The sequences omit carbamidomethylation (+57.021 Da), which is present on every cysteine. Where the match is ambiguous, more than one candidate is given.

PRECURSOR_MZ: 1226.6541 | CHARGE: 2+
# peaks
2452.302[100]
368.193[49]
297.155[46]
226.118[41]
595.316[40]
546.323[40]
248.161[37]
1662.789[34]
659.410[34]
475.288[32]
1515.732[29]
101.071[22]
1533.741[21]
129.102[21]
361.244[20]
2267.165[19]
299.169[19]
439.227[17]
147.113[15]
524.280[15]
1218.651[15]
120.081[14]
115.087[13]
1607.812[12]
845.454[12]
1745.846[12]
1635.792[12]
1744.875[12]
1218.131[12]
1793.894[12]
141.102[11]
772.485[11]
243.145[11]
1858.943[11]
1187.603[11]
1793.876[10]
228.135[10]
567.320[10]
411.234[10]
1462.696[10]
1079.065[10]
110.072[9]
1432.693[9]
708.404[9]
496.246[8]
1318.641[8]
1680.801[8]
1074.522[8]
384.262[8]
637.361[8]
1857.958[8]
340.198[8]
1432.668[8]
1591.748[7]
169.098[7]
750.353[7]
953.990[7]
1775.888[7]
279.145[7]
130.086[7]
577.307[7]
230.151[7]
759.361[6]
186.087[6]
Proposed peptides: unknown

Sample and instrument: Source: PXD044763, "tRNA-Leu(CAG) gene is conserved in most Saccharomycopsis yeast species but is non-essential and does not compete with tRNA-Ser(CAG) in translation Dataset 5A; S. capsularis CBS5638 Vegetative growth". The sample analysed here came from Saccharomycopsis capsularis. Conditions of this sample: strain: CBS5638; material: cells; time: 3 days (vegetative growth); medium: YPD agar. Peptides were generated by digestion with trypsin. Analysis was carried out on Q Exactive. Processing: isotope clusters collapsed and converted to charge 1; other peaks left as measured.